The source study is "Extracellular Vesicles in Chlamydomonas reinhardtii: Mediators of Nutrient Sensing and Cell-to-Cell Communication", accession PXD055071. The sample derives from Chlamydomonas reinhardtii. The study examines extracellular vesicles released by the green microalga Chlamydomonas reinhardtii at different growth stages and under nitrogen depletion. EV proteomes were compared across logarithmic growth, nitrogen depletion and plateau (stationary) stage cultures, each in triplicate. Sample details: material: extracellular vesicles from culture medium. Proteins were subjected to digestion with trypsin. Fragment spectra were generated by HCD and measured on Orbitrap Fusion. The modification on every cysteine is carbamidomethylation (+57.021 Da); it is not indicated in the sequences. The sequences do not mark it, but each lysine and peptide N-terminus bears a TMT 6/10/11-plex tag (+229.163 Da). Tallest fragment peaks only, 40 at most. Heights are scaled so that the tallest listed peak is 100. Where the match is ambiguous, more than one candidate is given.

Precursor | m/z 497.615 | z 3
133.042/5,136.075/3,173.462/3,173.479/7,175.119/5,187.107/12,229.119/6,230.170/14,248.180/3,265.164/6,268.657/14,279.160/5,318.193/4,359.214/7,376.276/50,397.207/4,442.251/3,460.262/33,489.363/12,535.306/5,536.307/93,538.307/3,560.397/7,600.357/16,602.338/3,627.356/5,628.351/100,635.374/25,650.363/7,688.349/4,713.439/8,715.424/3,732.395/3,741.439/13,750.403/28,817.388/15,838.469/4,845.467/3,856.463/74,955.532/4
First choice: ETPAIDVCK [99%]
Mods: only the fixed ones | Chemical formula: C59[13C]8H113N13[15N]2O20S | Monoisotopic mass: 1489.8216 Da
Marked peaks: b4+ at 628.351 | y2+ at 536.307 | b6+ at 856.463 | y1+ at 376.276 | b2+ at 460.262 | y4+ at 750.403 | y3+ at 635.374 | a4+ at 600.357 | tag ion at 230.170 | y2++ at 268.657 | b5+ at 741.439 | a5+ at 713.439 | b1+ at 359.214 | internal ID at 229.119 | immonium C(cam) at 133.042 | y3++ at 318.193 | b7+ at 955.532 | internal PAID at 397.207 | b2-H2O+ at 442.251 | y4-H2O+ at 732.395